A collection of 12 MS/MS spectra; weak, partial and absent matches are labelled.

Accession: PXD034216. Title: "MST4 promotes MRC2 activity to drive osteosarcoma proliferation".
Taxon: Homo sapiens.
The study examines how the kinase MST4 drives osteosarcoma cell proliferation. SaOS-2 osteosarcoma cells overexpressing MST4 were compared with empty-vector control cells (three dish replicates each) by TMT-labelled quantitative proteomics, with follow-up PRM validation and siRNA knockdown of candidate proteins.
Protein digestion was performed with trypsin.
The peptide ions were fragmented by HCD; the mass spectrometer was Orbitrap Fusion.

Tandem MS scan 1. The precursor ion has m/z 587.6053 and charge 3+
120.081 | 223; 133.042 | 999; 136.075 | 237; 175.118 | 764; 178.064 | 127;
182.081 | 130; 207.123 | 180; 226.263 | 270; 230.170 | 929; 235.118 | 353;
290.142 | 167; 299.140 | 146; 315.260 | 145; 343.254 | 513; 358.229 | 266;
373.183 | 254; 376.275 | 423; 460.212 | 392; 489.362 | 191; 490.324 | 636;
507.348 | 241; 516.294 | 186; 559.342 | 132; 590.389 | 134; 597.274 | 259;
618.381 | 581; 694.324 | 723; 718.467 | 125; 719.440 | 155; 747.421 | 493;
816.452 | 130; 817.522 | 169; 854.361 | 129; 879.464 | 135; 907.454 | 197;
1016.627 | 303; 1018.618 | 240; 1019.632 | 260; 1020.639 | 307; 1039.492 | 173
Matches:
1) [TMT6plex]-LFQEC[Carbamidomethyl]C[Carbamidomethyl]PHST[Dehydrated]DR [leaning, 70%]
2) [TMT6plex]-LFQEC[Carbamidomethyl]C[Carbamidomethyl]PHSTD[Dehydrated]R [doubtful, 10%]
3) [TMT6plex]-LFQEC[Carbamidomethyl]C[Carbamidomethyl]PHS[Dehydrated]TDR [doubtful, 5%]
The peaks do not settle the modification site.
Marked peaks for the leading candidate: C(cam) immonium (133.04), intact tag (230.17), y1 (175.12), y6 (694.32), b2 (490.32), b3 (618.38), b1 (343.25), b4 (747.42), y4 (460.21), internal PH (235.12), y5 (597.27), y3 (373.18), F immonium (120.08), b5 (907.45), internal PH-CO (207.12), y2 (290.14), y5++ (299.14), a1 (315.26), a5 (879.46), a3 (590.39), y7 (854.36)

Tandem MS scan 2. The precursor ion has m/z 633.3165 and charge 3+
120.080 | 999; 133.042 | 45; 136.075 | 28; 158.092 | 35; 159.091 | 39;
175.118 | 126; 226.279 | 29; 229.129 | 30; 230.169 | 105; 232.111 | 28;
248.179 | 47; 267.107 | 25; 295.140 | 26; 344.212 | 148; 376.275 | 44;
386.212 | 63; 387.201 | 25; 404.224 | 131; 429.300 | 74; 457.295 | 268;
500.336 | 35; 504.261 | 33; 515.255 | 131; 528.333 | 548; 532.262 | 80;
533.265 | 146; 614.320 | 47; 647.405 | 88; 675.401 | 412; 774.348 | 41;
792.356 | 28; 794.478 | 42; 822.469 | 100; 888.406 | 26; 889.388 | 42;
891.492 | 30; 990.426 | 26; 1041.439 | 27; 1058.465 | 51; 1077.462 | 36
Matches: no confident match

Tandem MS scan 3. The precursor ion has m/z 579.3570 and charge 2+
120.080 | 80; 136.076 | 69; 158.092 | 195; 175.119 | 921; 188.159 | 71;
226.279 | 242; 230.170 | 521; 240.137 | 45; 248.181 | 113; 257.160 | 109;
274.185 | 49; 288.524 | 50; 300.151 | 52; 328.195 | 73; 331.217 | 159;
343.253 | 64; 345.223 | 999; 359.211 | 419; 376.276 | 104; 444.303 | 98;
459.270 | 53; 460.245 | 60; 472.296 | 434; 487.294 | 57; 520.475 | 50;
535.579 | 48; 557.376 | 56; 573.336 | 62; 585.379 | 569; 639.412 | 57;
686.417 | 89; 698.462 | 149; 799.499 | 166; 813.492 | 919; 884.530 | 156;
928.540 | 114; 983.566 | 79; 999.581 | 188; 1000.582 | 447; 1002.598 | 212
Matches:
1) [TMT6plex]-EIIIN[Deamidated]AVR [confident, 99%]
Mass error: -2.1 ppm; Explained intensity: 73%
Marked peaks: y3 (345.22), y1 (175.12), b5 (813.49), b3 (585.38), intact tag (230.17), b2 (472.30), b1 (359.21), y1-NH3 (158.09), y7 (799.50), a1 (331.22), b6 (884.53), b4 (698.46), y2-NH3 (257.16), a2 (444.30), y6 (686.42), y3-NH3 (328.20), y5 (573.34), y4 (460.25), y2 (274.19)

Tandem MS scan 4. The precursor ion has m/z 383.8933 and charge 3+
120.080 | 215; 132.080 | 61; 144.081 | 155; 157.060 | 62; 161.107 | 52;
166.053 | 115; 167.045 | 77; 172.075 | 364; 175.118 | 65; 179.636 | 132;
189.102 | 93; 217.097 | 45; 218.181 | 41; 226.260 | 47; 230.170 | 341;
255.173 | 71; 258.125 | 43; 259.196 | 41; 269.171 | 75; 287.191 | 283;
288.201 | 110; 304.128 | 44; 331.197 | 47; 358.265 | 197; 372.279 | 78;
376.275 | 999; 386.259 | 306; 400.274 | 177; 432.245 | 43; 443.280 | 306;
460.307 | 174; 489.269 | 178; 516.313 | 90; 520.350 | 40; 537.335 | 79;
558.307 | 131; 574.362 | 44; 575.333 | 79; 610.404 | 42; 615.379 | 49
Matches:
1) [TMT6plex]-GVGDS[Dehydrated]FK[TMT6plex] [fairly confident, 85%]
2) another sequence or form [doubtful, 15%]
Mass error: -1.3 ppm; Explained intensity: 55%
Marked peaks: y1 (376.28), intact tag (230.17), b3 (443.28), b2 (386.26), b1 (287.19), F immonium (120.08), a2 (358.27), b4 (558.31), internal S[Dehydrated]F-CO (189.10), y3-NH3 (575.33), internal S[Dehydrated]F (217.10), y6++ (432.25), a1 (259.20)

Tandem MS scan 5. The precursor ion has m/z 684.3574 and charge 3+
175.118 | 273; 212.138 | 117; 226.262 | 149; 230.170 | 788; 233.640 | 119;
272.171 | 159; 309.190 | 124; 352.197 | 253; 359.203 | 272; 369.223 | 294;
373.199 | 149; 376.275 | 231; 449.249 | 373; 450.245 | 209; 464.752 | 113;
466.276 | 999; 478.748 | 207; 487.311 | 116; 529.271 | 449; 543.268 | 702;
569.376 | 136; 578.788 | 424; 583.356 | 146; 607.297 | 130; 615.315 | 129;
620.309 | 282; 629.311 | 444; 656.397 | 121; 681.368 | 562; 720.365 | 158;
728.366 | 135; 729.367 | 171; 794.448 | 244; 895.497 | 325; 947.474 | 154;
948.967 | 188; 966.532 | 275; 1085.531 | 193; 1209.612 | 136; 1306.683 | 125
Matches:
1) [TMT6plex]-AR[Methyl]GGC[Carbamidomethyl]PGGEATLSQPPPR [fairly confident, 85%]
2) another sequence or form [doubtful, 15%]
Mass error: -3.8 ppm; Explained intensity: 73%
Marked peaks: y4 (466.28), intact tag (230.17), b9++ (543.27), y6 (681.37), b11++ (629.31), b10++ (578.79), y4-NH3 (449.25), y8 (895.50), y3 (369.22), b11-H2O++ (620.31), y9 (966.53), y1 (175.12), y3-NH3 (352.20), y7 (794.45), b8++ (478.75), b9 (1085.53), b13++ (729.37), y2 (272.17), b13-H2O++ (720.37), b5++ (373.20), y12 (1209.61), b5-NH3 (728.37), y4++ (233.64)

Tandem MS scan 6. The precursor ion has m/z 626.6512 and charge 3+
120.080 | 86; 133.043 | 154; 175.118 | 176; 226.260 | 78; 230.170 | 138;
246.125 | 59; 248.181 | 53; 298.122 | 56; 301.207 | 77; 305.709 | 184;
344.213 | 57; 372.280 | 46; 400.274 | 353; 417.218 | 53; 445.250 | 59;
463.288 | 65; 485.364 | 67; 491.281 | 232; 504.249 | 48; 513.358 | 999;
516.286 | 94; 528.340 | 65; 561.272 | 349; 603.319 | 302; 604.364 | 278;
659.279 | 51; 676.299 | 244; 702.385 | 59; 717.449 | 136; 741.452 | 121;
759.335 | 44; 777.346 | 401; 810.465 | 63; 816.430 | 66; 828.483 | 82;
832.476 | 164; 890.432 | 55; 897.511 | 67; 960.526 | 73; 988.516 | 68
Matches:
1) [TMT6plex]-AVIPMSC[Carbamidomethyl]ITN[Deamidated]GSGANR [confident, 99%]
Mass error: -1.1 ppm; Explained intensity: 62%
Marked peaks: b3 (513.36), y8 (777.35), b2 (400.27), y6 (561.27), y7 (676.30), y1 (175.12), C(cam) immonium (133.04), intact tag (230.17), b5 (741.45), b6 (828.48), b1 (301.21), b7 (988.52), a3 (485.36), b6-H2O (810.47), y9 (890.43), y4 (417.22), y7-NH3 (659.28), y5 (504.25), a2 (372.28), y8-H2O (759.34)

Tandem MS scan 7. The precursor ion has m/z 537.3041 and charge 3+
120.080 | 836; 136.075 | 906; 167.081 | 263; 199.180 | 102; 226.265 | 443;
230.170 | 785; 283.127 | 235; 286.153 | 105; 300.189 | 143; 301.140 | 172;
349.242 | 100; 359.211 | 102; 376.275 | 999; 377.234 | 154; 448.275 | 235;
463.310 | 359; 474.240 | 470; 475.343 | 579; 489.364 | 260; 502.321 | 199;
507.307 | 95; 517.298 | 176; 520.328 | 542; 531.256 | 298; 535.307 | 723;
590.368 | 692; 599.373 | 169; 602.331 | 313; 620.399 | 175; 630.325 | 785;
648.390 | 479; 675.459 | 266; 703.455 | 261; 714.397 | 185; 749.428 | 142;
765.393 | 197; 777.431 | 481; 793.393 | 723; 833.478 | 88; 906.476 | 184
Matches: unidentified

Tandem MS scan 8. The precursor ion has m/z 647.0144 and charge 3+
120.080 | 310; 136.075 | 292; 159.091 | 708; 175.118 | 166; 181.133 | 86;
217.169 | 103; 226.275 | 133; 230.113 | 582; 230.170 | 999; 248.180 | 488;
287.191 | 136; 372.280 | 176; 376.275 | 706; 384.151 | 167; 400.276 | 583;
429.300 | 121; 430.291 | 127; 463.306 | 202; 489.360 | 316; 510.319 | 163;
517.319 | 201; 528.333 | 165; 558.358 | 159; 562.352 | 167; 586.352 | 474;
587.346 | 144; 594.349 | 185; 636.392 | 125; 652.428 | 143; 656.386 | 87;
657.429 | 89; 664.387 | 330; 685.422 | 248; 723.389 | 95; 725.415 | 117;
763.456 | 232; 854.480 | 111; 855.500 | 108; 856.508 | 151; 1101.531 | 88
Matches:
1) [TMT6plex]-GLQQQN[Deamidated]SDWYLK[TMT6plex] [fairly confident, 90%]
2) [TMT6plex]-GLQQQ[Deamidated]NSDWYLK[TMT6plex] [doubtful, 5%]
The peaks do not settle the modification site.
Mass error: -2.0 ppm; Explained intensity: 46%
Marked peaks for the leading candidate: intact tag (230.17), W immonium (159.09), y1 (376.28), b2 (400.28), y2 (489.36), Y immonium (136.08), a2 (372.28), b3 (528.33), b3-H2O (510.32), y3 (652.43), b1 (287.19), b8 (1101.53), b4 (656.39)

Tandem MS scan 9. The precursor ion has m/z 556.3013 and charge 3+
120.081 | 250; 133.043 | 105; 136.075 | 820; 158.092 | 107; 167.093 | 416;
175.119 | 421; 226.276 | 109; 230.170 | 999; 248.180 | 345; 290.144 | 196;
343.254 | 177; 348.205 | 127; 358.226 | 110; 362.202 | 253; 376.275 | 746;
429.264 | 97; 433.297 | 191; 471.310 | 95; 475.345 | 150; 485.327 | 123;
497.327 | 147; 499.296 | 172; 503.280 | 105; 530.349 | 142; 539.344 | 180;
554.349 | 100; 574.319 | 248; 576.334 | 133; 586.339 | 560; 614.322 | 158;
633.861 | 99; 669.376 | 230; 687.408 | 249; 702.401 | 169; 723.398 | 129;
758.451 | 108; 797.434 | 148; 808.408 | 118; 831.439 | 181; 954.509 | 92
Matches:
1) [TMT6plex]-C[Carbamidomethyl]LALATH[Carbamidomethyl]DNPLR [leaning, 70%]
2) another sequence or form [doubtful, 30%]
Marked peaks: intact tag (230.17), y1 (175.12), a1 (362.20), b4 (687.41), b3 (574.32), y4 (499.30), y5 (614.32), y6 (808.41), b5 (758.45), y1-NH3 (158.09), b2 (503.28), C(cam) immonium (133.04)

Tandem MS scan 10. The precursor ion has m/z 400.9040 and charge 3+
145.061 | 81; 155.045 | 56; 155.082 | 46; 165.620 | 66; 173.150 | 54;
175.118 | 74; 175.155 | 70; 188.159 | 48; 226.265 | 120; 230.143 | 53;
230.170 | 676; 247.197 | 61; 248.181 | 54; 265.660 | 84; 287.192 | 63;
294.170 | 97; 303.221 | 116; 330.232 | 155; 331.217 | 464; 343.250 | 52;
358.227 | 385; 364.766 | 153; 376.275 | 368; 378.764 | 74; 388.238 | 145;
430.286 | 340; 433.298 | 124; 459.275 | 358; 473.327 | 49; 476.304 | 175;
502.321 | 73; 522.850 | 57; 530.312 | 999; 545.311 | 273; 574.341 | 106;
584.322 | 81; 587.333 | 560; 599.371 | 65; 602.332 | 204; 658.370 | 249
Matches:
1) [TMT6plex]-TVDGPS[Dehydrated]GK[TMT6plex] [fairly confident, 90%]
Mass error: -1.2 ppm; Explained intensity: 39%
Marked peaks: intact tag (230.17), b1 (331.22), y1 (376.28), b2 (430.29), b3 (545.31), b4 (602.33), y2 (433.30), a1 (303.22), a4 (574.34), b4-H2O (584.32), y3 (502.32), y4 (599.37)

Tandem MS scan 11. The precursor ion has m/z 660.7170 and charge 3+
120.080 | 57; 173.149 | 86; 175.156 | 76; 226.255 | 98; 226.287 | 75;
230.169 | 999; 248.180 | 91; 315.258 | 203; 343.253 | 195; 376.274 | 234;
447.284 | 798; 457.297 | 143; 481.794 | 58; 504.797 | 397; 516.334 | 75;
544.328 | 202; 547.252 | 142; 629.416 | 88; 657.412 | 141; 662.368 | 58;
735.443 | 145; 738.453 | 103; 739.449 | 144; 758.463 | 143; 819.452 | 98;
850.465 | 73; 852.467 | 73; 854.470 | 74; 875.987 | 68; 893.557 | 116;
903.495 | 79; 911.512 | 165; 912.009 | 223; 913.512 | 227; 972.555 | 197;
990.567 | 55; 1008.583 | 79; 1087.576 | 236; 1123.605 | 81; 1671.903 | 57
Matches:
1) [TMT6plex]-INSITVDN[Deamidated]C[Carbamidomethyl]K[TMT6plex]K[TMT6plex] [confident, 99%]
Mass error: -1.9 ppm; Explained intensity: 68%
Marked peaks: intact tag (230.17), y3++ (447.28), y4++ (504.80), b8 (1087.58), y1 (376.27), a1 (315.26), b3 (544.33), b7 (972.56), b1 (343.25), b5 (758.46), b2 (457.30), b4 (657.41), y3 (893.56), y10++ (819.45), a4 (629.42), y5 (1123.61), y4 (1008.58), a3 (516.33), y7++ (662.37), p++ (990.57)

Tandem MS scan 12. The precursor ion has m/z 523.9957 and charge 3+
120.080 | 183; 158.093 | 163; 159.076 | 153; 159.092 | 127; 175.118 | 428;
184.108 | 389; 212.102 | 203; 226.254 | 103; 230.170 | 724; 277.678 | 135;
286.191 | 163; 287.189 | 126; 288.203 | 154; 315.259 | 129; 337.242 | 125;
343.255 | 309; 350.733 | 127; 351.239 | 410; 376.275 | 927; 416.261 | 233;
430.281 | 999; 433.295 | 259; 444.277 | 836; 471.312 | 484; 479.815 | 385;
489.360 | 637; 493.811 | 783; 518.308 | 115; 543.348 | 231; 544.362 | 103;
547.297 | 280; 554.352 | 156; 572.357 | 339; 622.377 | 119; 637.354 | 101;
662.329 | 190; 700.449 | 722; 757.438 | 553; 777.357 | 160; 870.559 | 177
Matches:
1) [TMT6plex]-LQTQGLGT[Dehydrated]ALK[TMT6plex] [fairly confident, 85%]
2) another sequence or form [doubtful, 15%]
Mass error: -0.2 ppm; Explained intensity: 43%
Marked peaks: y1 (376.28), intact tag (230.17), y5 (700.45), y2 (489.36), b5 (757.44), b2 (471.31), b3 (572.36), b1 (343.26), internal GT[Dehydrated]A (212.10), y7 (870.56), b3-H2O (554.35), a1 (315.26), y5++ (350.73), a3 (544.36)